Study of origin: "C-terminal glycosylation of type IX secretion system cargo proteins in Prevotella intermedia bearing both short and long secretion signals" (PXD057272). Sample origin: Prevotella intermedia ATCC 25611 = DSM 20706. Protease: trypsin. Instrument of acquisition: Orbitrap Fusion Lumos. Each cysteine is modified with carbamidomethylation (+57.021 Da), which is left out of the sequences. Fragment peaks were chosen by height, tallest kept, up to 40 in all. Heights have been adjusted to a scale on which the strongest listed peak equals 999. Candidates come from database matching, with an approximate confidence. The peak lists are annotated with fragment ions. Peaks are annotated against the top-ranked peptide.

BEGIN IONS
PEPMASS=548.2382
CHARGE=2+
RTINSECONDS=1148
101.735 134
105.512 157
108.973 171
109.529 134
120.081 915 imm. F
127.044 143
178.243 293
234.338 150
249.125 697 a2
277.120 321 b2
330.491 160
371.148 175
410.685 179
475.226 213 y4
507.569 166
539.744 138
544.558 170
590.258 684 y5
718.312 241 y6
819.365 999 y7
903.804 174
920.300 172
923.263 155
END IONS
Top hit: FETQDDANR
Estimated confidence: 0.99
Lower-ranked matches: none found
Mods: none; Monoisotopic mass: 1094.4629 Da; Error: -0.9 ppm; Intensity explained: 60%; Bond coverage: 4 of 8; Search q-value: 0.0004; Neutral mass: 1094.462 Da